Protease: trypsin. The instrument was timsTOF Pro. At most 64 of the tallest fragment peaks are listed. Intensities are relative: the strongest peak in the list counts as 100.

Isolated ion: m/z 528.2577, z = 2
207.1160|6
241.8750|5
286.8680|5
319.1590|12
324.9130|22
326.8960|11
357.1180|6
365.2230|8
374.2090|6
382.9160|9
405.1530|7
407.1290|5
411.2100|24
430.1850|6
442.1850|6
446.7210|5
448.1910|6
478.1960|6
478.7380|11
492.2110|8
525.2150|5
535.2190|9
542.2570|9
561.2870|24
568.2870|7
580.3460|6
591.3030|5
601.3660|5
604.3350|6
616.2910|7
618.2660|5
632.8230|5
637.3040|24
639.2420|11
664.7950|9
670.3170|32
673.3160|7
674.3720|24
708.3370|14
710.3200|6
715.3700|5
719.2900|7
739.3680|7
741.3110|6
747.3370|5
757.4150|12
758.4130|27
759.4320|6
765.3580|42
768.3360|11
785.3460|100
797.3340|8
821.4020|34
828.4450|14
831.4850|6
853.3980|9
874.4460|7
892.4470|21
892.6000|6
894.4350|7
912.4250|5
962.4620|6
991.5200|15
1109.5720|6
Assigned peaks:
207.1160  a2
319.1590  y3
374.2090  int M(+15.99)II
411.2100  y7++
430.1850  y4-H2O
446.7210  y8++
561.2870  y5
674.3720  y6
821.4020  y7
828.4450  y8-CH4SO
874.4460  y8-H2O
892.4470  y8
Top candidate: YAM(+15.99)IIEDGK
How sure: 98%
Formula: C46H74N10O16S | Calculated monoisotopic mass: 1054.5005 Da | Error: +0.3 ppm | Share of listed intensity explained: 24% | Bond coverage: 5 of 8 | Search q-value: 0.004 | Precursor neutral mass: 1054.501 Da